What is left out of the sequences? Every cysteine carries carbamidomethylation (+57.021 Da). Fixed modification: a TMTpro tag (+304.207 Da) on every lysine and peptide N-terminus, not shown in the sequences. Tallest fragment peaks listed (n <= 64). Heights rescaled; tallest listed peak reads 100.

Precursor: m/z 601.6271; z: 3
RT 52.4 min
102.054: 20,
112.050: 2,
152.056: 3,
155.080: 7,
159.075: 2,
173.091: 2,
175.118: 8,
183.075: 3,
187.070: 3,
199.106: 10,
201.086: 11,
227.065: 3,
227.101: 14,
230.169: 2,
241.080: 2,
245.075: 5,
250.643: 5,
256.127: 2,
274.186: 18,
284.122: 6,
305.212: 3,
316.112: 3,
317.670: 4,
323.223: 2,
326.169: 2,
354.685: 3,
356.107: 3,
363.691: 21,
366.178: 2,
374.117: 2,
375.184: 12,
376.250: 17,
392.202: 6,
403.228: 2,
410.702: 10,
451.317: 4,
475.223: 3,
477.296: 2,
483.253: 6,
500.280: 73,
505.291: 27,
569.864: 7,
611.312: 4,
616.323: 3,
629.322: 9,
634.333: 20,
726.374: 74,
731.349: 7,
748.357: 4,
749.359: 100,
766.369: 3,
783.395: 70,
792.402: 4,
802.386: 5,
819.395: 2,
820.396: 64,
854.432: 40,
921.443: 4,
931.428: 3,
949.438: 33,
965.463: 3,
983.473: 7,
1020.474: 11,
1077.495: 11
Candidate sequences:
- AEEDAEAGPEPEVR (prob. 0.99)
Theoretical neutral mass: 1801.8655 Da | Mass error: -3.3 ppm | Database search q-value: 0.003
Peak annotations: 749.359 b4; 726.374 y6; 500.280 y4; 783.395 y7; 820.396 b5; 854.432 y8; 949.438 b6; 505.291 b2; 363.691 y6^2; 102.054 E immonium; 634.333 b3; 274.186 y2; 376.250 b1; 227.101 PE internal; 201.086 AE internal; 1020.474 b7; 1077.495 b8; 199.106 PE-28 internal; 629.322 y5; 175.118 y1; 731.349 b4-18; 155.080 GP internal; 983.473 y9; 483.253 y4-17; 392.202 y7^2; 284.122 GPE internal; 802.386 b5-18; 245.075 ED internal; 250.643 y4^2; 792.402 a5; 611.312 y5-18; 921.443 a6; 305.212 cleaved tag; 187.070 DA internal; 316.112 EDA internal; 356.107 EED-18 internal; 354.685 y6-18^2; 965.463 y9-18; 183.075 AE-18 internal; 931.428 b6-18; 616.323 b3-18; 227.065 ED-18 internal; 766.369 y7-17; 159.075 DA-28 internal; 173.091 AE-28 internal; 326.169 PEV internal; 477.296 a2; 374.117 EED internal; 403.228 y3

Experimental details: The sample: fraction: 1. Digestion: trypsin. Fragmented using HCD.